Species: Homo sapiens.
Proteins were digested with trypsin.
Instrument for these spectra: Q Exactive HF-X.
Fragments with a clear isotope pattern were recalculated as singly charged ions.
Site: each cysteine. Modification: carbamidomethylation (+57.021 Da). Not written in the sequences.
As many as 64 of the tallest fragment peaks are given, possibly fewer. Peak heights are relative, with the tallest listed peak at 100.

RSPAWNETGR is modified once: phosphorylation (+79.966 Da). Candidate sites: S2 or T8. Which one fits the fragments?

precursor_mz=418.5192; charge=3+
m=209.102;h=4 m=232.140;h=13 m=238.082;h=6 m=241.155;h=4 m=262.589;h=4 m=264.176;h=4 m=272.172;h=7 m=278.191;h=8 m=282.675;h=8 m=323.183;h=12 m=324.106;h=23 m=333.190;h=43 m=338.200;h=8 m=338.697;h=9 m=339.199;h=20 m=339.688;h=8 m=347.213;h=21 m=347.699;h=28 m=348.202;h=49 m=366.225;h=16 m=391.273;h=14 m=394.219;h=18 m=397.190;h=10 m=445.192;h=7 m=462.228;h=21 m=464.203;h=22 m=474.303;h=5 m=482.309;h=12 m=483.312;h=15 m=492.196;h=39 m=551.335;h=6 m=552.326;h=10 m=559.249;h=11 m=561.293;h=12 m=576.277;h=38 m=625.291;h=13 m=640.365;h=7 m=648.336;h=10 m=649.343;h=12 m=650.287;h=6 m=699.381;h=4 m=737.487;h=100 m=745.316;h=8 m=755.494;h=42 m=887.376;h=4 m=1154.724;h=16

Site: S2. Peptide: RS(ph)PAWNETGR. A fit to y3 at 333.190, b4 at 492.196 and y5 at 576.277 is obtained with S2 and not with T8.

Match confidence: very high
Peaks accounted for: {"y3": 333.190, "b4": 492.196, "y5": 576.277, "b2": 324.106, "a4": 464.203, "y4": 462.228, "b4-H3PO4": 394.219, "y2": 232.140, "b3-H3PO4": 323.183, "y5-NH3": 559.249, "y6-NH3": 745.316}